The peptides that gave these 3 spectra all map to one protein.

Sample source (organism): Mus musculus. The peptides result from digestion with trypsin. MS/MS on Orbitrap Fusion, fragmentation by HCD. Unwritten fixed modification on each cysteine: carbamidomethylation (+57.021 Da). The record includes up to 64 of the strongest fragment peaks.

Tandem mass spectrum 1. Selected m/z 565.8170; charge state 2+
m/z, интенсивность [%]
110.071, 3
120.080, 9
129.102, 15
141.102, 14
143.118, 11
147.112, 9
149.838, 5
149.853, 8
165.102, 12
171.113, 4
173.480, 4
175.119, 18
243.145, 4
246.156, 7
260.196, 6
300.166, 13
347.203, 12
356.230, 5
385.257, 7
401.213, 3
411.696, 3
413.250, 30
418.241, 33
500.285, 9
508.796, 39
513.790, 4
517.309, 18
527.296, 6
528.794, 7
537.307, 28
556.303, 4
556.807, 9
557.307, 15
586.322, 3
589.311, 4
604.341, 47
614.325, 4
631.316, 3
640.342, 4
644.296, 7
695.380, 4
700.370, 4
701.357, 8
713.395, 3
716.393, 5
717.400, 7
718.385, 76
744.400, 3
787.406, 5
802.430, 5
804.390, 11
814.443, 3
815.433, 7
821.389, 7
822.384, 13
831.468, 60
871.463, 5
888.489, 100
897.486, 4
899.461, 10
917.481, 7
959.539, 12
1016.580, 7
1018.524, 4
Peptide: K(+114.04)GLNSVATAR
Posterior probability: 0.99
Ion assignments: 143.12 (int. GL-CO), 171.11 (int. GL), 175.12 (y1), 246.16 (y2), 300.17 (b2), 347.20 (y3), 385.26 (a3), 401.21 (y4-NH3), 413.25 (b3), 418.24 (y4), 500.29 (y5-NH3), 517.31 (y5), 527.30 (b4), 556.81 (p-H2O^2+), 557.31 (p-NH3^2+), 604.34 (y6), 614.33 (b5), 695.38 (b6-H2O), 700.37 (y7-H2O), 701.36 (y7-NH3), 713.40 (b6), 718.39 (y7), 814.44 (y8-NH3), 831.47 (y8), 871.46 (y9-NH3), 888.49 (y9)

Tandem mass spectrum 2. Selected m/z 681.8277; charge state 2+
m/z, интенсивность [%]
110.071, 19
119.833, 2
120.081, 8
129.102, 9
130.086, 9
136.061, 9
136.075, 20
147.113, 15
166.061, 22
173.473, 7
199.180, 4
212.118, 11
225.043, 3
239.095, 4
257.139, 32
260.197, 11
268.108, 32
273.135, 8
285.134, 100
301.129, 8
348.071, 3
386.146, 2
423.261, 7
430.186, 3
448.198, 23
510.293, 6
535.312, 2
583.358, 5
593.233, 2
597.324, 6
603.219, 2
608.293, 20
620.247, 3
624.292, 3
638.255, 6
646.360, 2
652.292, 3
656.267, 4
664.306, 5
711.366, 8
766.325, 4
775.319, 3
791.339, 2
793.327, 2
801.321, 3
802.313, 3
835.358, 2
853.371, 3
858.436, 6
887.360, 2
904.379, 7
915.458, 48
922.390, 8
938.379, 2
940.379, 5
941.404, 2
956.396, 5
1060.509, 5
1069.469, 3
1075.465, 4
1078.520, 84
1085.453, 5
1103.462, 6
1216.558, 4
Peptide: FHYGFNSSYLK
Posterior probability: 0.99
Ion assignments: 110.07 (H immonium), 120.08 (F immonium), 129.10 (y1-H2O), 130.09 (y1-NH3), 136.08 (Y immonium), 147.11 (y1), 257.14 (a2), 260.20 (y2), 273.14 (int. HY-CO), 285.13 (b2), 301.13 (int. HY), 423.26 (y3), 430.19 (b3-H2O), 448.20 (b3), 510.29 (y4), 597.32 (y5), 608.29 (y10^2+), 624.29 (a5), 652.29 (b5), 711.37 (y6), 766.33 (b6), 835.36 (b7-H2O), 858.44 (y7), 915.46 (y8), 922.39 (b8-H2O), 1060.51 (y9-H2O), 1075.47 (a9), 1078.52 (y9), 1085.45 (b9-H2O), 1103.46 (b9)

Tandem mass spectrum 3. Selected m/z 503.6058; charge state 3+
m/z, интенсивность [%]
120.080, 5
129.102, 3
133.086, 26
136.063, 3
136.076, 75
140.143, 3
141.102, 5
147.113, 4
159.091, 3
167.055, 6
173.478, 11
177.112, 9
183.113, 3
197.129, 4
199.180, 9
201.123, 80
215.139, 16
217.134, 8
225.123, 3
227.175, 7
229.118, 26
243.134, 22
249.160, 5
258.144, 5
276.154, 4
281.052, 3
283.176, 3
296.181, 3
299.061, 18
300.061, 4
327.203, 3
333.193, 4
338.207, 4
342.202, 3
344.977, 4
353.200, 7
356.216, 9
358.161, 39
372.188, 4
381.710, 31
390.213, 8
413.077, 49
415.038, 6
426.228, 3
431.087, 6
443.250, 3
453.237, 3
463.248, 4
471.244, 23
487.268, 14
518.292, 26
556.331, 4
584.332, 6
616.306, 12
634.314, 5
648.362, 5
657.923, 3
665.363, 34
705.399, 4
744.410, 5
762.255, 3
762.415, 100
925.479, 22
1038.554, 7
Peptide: DLELLYPFK(+114.04)EK
Posterior probability: 0.99
Ion assignments: 120.08 (F immonium), 129.10 (y1-H2O), 136.08 (Y immonium), 147.11 (y1), 199.18 (int. LL-CO), 201.12 (a2), 215.14 (int. LE-CO), 225.12 (int. LE-H2O), 227.18 (int. LL), 229.12 (b2), 243.13 (int. LE), 258.14 (y2-H2O), 276.15 (y2), 338.21 (int. LEL-H2O), 356.22 (int. LEL), 358.16 (b3), 372.19 (int. K(+114.04)E), 381.71 (y5^2+), 390.21 (int. FK(+114.04)), 443.25 (a4), 453.24 (b4-H2O), 471.24 (b4), 487.27 (int. PFK(+114.04)), 518.29 (y3), 556.33 (a5), 584.33 (b5), 616.31 (int. PFK(+114.04)E), 665.36 (y4), 744.41 (y5-H2O), 762.42 (y5), 925.48 (y6), 1038.55 (y7)

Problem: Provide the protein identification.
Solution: Epoxide hydrolase 1 (Ephx1, Q9D379).

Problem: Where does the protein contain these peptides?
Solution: FHYGFNSSYLK (81-91), KGLNSVATAR (197-206), DLELLYPFKEK (278-288).

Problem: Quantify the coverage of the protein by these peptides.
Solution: Coverage = 32/455 residues = 7%.